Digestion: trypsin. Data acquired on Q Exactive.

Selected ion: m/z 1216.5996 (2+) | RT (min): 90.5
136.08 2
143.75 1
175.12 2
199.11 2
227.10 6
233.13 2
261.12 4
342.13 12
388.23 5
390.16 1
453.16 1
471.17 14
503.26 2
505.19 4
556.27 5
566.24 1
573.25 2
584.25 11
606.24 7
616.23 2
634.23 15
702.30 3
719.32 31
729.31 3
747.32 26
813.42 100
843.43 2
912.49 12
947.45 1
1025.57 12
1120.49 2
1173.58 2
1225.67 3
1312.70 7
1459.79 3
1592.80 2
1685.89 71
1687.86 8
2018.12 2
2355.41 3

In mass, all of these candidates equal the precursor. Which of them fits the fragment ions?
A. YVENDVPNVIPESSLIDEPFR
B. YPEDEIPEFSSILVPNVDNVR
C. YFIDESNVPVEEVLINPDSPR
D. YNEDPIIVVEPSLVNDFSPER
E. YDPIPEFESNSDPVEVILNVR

YPEDEIPEFSSILVPNVDNVR, listed as B. Matches (b and y ions) = 1 for A, 17 for B, 1 for C, 1 for D and 2 for E.

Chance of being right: 0.99
Peak annotations: 136.08 immonium Y | 175.12 y1 | 199.11 PE-CO internal | 227.10 PE internal | 233.13 a2 | 261.12 b2 | 342.13 PED internal | 388.23 y3 | 390.16 b3 | 471.17 PEDE internal | 503.26 y4 | 505.19 b4 | 584.25 PEDEI internal | 606.24 a5 | 616.23 b5-H2O | 634.23 b5 | 719.32 a6 | 729.31 b6-H2O | 747.32 b6 | 813.42 y7 | 843.43 y15++ | 912.49 y8 | 1025.57 y9 | 1120.49 b9 | 1225.67 y11 | 1312.70 y12 | 1459.79 y13 | 1685.89 y15